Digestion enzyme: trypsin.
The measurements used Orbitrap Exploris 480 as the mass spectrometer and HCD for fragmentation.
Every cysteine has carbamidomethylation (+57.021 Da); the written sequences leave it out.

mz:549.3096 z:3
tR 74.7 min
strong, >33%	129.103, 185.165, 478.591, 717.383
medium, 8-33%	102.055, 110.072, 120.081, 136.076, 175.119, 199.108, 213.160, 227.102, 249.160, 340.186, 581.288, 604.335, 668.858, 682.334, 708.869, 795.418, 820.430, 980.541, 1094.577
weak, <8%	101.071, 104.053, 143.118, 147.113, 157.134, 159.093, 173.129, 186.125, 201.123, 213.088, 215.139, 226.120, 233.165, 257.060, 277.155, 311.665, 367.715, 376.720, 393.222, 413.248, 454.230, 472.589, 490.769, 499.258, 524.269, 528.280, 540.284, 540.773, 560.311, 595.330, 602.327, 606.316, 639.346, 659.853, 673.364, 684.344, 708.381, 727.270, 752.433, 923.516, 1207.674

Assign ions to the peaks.
175.119	y1
393.222	y3
524.269	y4
581.288	y5
682.334	y6
795.418	y7
923.516	y8
980.541	y9
490.769	y9^2
1094.577	y10
1207.674	y11
604.335	y11^2
668.858	y12^2
717.383	y13^2
478.591	y13^3
213.160	b2
595.330	y11-18^2
659.853	y12-18^2
708.381	y13-18^2
708.869	y13-17^2
185.165	a2
186.125	GK internal
199.108	PE-28 internal
215.139	LT internal
227.102	PE internal
340.186	LPE internal
413.248	LNGK internal
454.230	PELN internal
639.346	PELNGK internal
102.055	imm(E)
104.053	imm(M)
120.081	imm(F)

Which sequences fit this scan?
VLPELNGKLTGMAFR (prob. 0.99)